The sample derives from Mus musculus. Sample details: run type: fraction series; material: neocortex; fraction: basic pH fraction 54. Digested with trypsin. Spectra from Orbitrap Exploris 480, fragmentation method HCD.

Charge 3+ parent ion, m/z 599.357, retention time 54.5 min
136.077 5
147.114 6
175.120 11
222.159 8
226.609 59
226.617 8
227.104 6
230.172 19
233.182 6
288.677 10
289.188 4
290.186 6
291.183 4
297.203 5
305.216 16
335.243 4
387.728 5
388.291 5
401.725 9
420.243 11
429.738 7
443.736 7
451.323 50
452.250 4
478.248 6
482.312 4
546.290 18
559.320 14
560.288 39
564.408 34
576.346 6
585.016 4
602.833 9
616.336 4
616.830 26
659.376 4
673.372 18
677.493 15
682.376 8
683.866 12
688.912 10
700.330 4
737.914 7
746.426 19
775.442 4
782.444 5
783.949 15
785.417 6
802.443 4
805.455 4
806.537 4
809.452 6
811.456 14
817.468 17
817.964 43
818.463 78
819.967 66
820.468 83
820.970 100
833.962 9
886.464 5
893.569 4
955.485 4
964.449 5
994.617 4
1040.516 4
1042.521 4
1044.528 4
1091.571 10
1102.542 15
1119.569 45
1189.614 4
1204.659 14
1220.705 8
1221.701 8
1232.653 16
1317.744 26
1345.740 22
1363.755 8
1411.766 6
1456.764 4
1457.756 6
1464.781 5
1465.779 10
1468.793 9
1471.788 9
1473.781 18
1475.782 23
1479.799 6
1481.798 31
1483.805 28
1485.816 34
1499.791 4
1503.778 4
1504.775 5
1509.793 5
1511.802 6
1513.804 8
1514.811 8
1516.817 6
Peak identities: 451.323 (y1 +K[TMTpro]), 564.408 (y2 +L), 677.493 (y3 +I), 806.537 (y4 +E), 893.569 (y5 +S), 994.617 (y6 +T), 1220.705 (y8 +PE), 688.912 (y9(2+) +R), 420.243 (b1 +[TMTpro]-D), 576.346 (b2 +R), 288.677 (b2(2+)), 802.443 (b4 +PE), 401.725 (b4(2+)), 452.250 (b5(2+) +T), 1119.569 (b7 +SE), 560.288 (b7(2+)), 1232.653 (b8 +I), 616.830 (b8(2+)), 1345.740 (b9 +L), 673.372 (b9(2+)), 559.320 (b2-NH3), 785.417 (b4-NH3), 886.464 (b5-NH3), 443.736 (b5-NH3(2+)), 1102.542 (b7-NH3), 1091.571 (a7), 1204.659 (a8), 1317.744 (a9), 305.216 (whole tag), 1221.701 (y8+i)
Proposed peptide: [TMTpro]-DRPETSEILK[TMTpro]
Est. probability: 99%
Other candidates: none close
Modifications: a TMTpro tag on the N-terminus and a TMTpro tag on K10 | Chemical formula: C66[13C]14H136N16[15N]4O25 | Theoretical neutral mass: 1795.0337 Da | Explained intensity: 32% | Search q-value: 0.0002 | Source protein: Interferon-induced, double-stranded RNA-activated protein kinase (Eif2ak2, Q03963) | Protein positions: 489-498 | Measured neutral mass: 1795.049 Da